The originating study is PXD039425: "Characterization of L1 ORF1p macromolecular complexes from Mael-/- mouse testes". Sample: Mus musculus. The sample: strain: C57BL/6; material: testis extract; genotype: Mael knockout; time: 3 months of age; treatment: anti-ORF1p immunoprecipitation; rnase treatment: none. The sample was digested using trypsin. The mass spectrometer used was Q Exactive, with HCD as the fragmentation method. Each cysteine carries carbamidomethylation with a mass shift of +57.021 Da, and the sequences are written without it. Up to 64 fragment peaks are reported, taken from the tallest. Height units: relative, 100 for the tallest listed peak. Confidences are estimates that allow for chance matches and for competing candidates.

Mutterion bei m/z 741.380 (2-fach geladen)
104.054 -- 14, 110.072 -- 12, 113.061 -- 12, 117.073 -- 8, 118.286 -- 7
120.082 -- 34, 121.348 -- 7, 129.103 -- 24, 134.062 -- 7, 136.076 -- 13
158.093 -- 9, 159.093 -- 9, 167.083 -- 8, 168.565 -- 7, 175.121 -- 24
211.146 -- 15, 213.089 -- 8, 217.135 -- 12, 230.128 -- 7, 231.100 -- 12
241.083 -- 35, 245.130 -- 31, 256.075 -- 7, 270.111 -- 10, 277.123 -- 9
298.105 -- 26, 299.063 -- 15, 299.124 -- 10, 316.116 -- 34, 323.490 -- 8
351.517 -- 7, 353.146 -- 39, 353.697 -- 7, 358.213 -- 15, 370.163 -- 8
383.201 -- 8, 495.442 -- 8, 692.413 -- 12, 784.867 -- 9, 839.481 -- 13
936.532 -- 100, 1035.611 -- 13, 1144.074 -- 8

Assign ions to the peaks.
936.532 is y8, 241.083 is b2-H2O, 120.082 is immonium F, 316.116 is b3, 245.130 is int PF, 298.105 is b3-H2O, 175.121 is y1, 358.213 is int PFI, 104.054 is immonium M, 1035.611 is y9, 839.481 is y7, 692.413 is y6, 231.100 is a2, 217.135 is int PF-CO, 158.093 is y1-NH3

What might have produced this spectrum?
EEGMVPFIFVGTR
Est. probability: 0.99